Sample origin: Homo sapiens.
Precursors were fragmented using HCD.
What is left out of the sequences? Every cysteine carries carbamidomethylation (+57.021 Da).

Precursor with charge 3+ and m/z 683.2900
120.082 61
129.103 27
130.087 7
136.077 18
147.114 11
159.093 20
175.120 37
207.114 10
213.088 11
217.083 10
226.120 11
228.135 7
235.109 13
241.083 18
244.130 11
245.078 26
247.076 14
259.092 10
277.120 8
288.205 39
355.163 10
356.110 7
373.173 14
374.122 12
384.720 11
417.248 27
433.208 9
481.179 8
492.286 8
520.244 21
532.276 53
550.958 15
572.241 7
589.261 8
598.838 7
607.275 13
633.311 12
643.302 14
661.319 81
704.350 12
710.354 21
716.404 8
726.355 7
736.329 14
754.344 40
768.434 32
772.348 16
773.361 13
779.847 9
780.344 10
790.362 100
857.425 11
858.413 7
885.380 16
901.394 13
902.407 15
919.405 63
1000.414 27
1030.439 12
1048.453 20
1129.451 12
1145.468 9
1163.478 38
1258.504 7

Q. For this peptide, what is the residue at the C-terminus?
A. That is arginine (R).

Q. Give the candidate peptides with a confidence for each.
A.
  DKEFSFMDEEEEDEIR (99%)

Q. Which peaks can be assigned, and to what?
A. [(790.36, "y6"), (661.32, "y5"), (919.41, "y7"), (120.08, "imm. F"), (532.28, "y4"), (754.34, "b6"), (288.21, "y2"), (1163.48, "y9"), (175.12, "y1"), (1000.41, "b8"), (417.25, "y3"), (245.08, "internal-DE"), (520.24, "b4"), (1048.45, "y8"), (241.08, "internal-EE-H2O"), (772.35, "y6-H2O"), (885.38, "b7"), (736.33, "b6-H2O"), (373.17, "b3"), (247.08, "internal-MD"), (607.28, "b5"), (901.39, "y7-H2O"), (235.11, "internal-FS"), (1129.45, "b9"), (374.12, "internal-DEE"), (1030.44, "y8-H2O"), (244.13, "b2"), (226.12, "b2-H2O"), (207.11, "internal-FS-CO"), (217.08, "internal-DE-CO"), (355.16, "b3-H2O"), (259.09, "internal-EE"), (1145.47, "y9-H2O"), (589.26, "b5-H2O"), (277.12, "internal-EF"), (481.18, "internal-SFMD"), (726.36, "a6"), (1258.50, "b10"), (356.11, "internal-DEE-H2O")]

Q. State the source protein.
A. Cdc42 effector protein 4 (CDC42EP4, Q9H3Q1), residues 340 to 355.

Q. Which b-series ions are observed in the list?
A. b2, b3, b4, b5, b6, b7, b8, b9 and b10.

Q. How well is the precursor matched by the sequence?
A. The error is +5.7 ppm, given a calculated m/z of 683.2861.

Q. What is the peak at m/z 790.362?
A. The ion y6 accounts for m/z 790.362: the last 6 residues (EEDEIR), charge 1+.